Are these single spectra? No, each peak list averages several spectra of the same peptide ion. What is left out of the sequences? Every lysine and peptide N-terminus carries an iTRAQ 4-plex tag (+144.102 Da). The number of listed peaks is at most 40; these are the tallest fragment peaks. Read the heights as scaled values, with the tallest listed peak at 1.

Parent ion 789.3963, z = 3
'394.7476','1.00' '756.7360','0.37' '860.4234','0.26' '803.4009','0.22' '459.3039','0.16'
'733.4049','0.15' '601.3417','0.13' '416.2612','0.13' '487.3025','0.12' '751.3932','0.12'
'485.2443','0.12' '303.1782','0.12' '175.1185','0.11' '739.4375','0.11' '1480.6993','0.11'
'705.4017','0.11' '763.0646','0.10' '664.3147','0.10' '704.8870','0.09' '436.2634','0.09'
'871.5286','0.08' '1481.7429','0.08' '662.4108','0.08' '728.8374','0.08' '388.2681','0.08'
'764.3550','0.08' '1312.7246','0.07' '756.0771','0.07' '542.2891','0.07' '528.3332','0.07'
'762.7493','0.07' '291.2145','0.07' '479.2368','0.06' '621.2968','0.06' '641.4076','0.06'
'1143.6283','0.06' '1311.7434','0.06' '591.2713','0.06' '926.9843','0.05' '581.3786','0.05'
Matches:
- ASIANSDGPPAGSQT[+79.9663]PPFKR	0.95
Molecular formula: C94[13C]6H161N28[15N]2O34P
Backbone bonds with an ion: 8 of 19
Order not shown by the fragments: A1-S2, S6-D7, P9-T15, P16-K19
Fragment ions: 175.1185 y1 | 394.7476 y5++ | 303.1782 b2 | 416.2612 b3 | 487.3025 b4 | 601.3417 b5 | 803.4009 b7 | 860.4234 b8 | 871.5286 y6-H3PO4 | 436.2634 y6-H3PO4++ | 1143.6283 y9-H3PO4 | 704.8870 y12-H3PO4++ | 733.4049 y13-H3PO4++ | 1480.6993 b15-H3PO4 | 388.2681 a3 | 459.3039 a4 | 756.7360 p-H3PO4+++

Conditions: Organism(s): Mus musculus. These are HCD spectra.